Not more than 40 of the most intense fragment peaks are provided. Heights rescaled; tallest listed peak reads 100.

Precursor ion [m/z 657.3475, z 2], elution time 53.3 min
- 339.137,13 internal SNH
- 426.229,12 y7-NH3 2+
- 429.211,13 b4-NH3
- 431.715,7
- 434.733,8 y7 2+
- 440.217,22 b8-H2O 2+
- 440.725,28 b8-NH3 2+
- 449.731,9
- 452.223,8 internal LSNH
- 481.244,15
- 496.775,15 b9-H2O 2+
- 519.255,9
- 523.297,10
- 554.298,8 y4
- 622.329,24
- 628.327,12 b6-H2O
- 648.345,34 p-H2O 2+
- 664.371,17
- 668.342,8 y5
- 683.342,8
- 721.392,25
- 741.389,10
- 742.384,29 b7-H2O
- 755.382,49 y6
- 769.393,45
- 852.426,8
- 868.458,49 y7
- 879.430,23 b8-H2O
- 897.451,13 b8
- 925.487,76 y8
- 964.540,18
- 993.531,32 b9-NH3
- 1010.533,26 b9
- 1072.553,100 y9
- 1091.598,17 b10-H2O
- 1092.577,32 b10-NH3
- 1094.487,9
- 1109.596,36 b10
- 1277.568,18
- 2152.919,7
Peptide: QIFGLSNHLVW
Reliability: secure
PTMs: none
Share of listed intensity explained: 73%
Bonds covered: 9 of 10
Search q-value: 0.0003
Species: Homo sapiens
Measured neutral mass: 1312.680 Da
Residues whose order the peaks leave open: Q1-I2

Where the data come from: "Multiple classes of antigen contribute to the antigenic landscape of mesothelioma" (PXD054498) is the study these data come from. The sample is from Homo sapiens. The sample: material: pleural effusion cells; clinical group: epithelioid malignant pleural mesothelioma; extract: HLA class I peptides (W6/32 immunoprecipitation). Note that the peptides were measured with no protease digestion. Run on Bruker Daltonics timsTOF series.